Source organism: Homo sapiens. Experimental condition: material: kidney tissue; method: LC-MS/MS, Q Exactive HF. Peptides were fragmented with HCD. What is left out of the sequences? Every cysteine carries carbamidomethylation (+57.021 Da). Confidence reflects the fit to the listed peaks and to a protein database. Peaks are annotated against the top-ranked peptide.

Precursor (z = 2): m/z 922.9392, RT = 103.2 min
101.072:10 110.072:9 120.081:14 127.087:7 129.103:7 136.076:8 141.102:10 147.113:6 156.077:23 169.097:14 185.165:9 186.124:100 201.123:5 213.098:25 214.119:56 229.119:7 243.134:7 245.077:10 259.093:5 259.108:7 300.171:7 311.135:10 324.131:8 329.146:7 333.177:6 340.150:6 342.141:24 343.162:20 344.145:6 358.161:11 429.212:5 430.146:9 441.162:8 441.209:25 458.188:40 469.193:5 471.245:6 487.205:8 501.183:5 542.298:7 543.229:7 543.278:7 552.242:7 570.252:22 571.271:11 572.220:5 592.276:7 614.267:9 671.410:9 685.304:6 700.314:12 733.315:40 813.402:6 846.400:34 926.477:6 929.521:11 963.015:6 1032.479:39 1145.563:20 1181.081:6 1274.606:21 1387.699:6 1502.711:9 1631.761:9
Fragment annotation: y(1) = 156.077, y(2) = 213.098, y(3) = 342.141, y(4) = 441.209, y(5) = 570.252, y(6) = 733.315, y(7) = 846.400, y(8) = 1032.479, y(9) = 1145.563, y(10) = 1274.606, y(11) = 1387.699, y(12) = 1502.711, y(13) = 1631.761, b(2) = 214.119, b(3) = 343.162, b(4) = 458.188, b(5) = 571.271, b(6) = 700.314, b(7) = 813.402, y(3)-H2O = 324.131, y(5)-H2O = 552.242, b(4)-NH3 = 441.162, a(2) = 186.124, a(5) = 543.278, int(VE-CO) = 201.123, int(VE) = 229.119, int(IE) = 243.134, int(ED) = 245.077, int(LW) = 300.171, int(EDI-H2O) = 340.150, int(VED) = 344.145, int(EDI) = 358.161, int(ELW) = 429.212, int(DIEL) = 471.245, int(EDIE) = 487.205, int(IELW) = 542.298, int(WLYE) = 592.276, imm H = 110.072, imm Y = 136.076
Putative IDs:
1. NVEDIELWLYEVEGH - very strong, 99%
Molecular formula: C84H121N19O28
Error: +0.5 ppm
Taxon: Homo sapiens